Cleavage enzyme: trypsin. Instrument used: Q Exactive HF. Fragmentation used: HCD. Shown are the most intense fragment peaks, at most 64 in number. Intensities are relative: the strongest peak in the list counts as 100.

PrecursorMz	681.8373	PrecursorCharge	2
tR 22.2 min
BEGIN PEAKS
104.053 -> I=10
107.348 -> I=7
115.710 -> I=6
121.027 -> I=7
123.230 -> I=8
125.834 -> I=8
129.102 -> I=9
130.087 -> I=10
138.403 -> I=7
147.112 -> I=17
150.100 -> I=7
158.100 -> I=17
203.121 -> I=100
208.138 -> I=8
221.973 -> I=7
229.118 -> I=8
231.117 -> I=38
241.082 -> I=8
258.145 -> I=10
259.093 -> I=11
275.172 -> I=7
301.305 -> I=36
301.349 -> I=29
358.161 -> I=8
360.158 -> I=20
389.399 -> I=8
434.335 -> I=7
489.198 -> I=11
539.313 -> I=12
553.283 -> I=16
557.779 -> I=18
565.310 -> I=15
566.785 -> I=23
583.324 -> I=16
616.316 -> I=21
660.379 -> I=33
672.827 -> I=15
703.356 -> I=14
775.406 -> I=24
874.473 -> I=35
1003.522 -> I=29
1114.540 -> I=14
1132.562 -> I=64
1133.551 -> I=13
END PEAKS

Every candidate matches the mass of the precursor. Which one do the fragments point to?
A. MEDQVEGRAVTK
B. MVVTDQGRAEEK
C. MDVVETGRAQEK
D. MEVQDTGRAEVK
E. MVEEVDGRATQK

Candidate E.

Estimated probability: 99%
Assigned peaks: 104.053 (Imm-M), 129.102 (y1-H2O), 130.087 (y1-NH3), 147.112 (y1), 203.121 (a2), 229.118 (VE internal), 231.117 (b2), 241.082 (EE-H2O internal), 258.145 (y2-NH3), 259.093 (EE internal), 275.172 (y2), 358.161 (VEE internal), 360.158 (b3), 489.198 (b4), 557.779 (y10-H2O 2+), 566.785 (y10 2+), 616.316 (y11 2+), 660.379 (y6), 672.827 (prec-H2O 2+), 775.406 (y7), 874.473 (y8), 1003.522 (y9), 1114.540 (y10-H2O), 1132.562 (y10)